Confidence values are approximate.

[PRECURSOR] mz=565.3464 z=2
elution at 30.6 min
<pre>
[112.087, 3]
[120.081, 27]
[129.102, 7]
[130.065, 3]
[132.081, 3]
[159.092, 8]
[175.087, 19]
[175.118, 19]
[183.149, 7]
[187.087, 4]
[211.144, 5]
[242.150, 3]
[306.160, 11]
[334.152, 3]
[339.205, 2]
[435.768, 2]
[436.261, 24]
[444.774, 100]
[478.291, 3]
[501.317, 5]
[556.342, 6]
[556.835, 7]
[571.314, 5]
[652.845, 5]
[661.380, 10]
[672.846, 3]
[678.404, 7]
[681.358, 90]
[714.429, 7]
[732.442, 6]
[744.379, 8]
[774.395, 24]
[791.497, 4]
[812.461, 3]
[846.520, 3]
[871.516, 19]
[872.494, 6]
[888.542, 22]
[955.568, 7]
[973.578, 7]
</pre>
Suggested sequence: AGIPLSIFRR, 99%
Chemical formula: C52H88N16O12
Error: +1.3 ppm
Matched intensity: 57%
Cleavages seen: 6 of 9
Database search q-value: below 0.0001
Matched peaks:
mz,ion
112.087,imm. R-NH3
120.081,imm. F
175.118,y1
183.149,int. IP-CO
211.144,int. IP
242.150,b3
339.205,b4
435.768,y7-H2O^2
436.261,y7-NH3^2
444.774,y7^2
478.291,y3
501.317,y8^2
556.342,p-H2O^2
556.835,p-NH3^2
661.380,y5-NH3
678.404,y5
714.429,int. PLSIFR
791.497,y6
871.516,y7-NH3
888.542,y7
955.568,b9

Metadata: The material is from Akkermansia muciniphila ATCC BAA-835. Sample conditions: strain: MucT (ATCC BAA-835); material: cells; medium: basal medium; treatment: vehicle control; time: 12 h. enzyme=trypsin. Instrument = Orbitrap Exploris 480; fragmentation = HCD.